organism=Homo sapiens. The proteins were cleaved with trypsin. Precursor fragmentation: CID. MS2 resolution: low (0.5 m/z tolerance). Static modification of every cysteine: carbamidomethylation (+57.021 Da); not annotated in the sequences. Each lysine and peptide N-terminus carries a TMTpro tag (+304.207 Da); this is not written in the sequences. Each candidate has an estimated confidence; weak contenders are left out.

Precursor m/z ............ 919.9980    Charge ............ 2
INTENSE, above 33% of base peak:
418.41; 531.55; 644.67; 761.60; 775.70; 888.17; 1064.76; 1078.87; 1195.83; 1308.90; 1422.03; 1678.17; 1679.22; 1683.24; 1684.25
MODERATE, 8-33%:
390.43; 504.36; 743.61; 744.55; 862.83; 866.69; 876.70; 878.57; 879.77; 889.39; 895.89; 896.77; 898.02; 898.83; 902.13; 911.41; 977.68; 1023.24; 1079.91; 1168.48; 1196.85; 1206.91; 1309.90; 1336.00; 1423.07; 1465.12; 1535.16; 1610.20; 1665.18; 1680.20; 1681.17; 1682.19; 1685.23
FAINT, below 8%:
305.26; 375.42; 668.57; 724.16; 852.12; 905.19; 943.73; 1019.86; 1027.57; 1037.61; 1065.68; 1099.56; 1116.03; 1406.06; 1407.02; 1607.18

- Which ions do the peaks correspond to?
  375.42 y3 +LSR, 504.36 y4 +E, 761.60 y6 +QE, 876.70 y7 +D, 977.68 y8 +T, 1064.76 y9 +S, 1195.83 y10 +M, 1308.90 y11 +L, 1422.03 y12 +L, 418.41 b1 +L, 531.55 b2 +L, 644.67 b3 +L, 775.70 b4 +M, 862.83 b5 +S, 1078.87 b7 +TD, 1206.91 b8 +Q, 1336.00 b9 +E, 1465.12 b10 +E, 1665.18 b12 +LS, 743.61 y6-H2O, 390.43 a1, 911.41 p-H2O++, 744.55 y6-H2O iso1, 1065.68 y9 iso1, 1079.91 b7 iso1, 1196.85 y10 iso1, 1309.90 y11 iso1, 1423.07 y12 iso1

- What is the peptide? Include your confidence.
  1. LLLMSTDQEELSR, high